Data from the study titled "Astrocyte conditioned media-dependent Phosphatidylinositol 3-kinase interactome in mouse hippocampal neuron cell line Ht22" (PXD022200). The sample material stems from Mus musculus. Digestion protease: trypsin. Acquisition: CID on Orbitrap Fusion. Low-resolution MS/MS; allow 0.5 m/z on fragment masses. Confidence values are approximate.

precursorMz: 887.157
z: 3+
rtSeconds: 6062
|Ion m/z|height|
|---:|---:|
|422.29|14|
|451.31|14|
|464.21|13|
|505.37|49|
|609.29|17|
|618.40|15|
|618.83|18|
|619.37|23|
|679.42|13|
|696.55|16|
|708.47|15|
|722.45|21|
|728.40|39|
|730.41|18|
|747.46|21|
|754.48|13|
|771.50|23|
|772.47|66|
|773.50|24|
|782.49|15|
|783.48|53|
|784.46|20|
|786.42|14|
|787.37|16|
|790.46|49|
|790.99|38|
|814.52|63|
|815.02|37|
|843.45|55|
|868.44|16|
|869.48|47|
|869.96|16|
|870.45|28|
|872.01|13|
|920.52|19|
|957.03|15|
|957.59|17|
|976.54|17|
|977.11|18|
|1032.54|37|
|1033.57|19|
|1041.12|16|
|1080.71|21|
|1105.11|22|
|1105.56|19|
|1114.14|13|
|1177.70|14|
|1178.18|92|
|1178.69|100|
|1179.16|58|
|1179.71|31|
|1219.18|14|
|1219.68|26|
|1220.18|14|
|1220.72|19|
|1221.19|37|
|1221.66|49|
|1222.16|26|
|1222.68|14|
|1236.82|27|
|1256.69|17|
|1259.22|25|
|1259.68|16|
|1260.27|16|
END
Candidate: (itraq8)-AELEGLDK(itraq8)DQMLQEK(itraq8) (confidence 99%)
Modified residues: an iTRAQ 8-plex tag on the N-terminus, an iTRAQ 8-plex tag on K8 and an iTRAQ 8-plex tag on K15
Monoisotopic mass: 2658.4666 Da
Explained intensity: 22%
Bonds covered: 8 of 14
From protein: Myocardin-related transcription factor A (Mrtfa, Q8K4J6)
Position in protein: 553-567
Explained peaks: {"y(1)": 451.31, "y(3)": 708.47, "y(6)": 1080.71, "y(8)^2": 814.52, "y(9)^2": 872.01, "y(11)^2": 957.03, "b(2)": 505.37, "b(3)": 618.40, "b(4)": 747.46, "b(7)": 1032.54, "b(9)^2": 790.46, "b(12)^2": 976.54, "b(14)^2": 1105.11, "b(5)-18": 786.42, "b(7) isotope": 1033.57}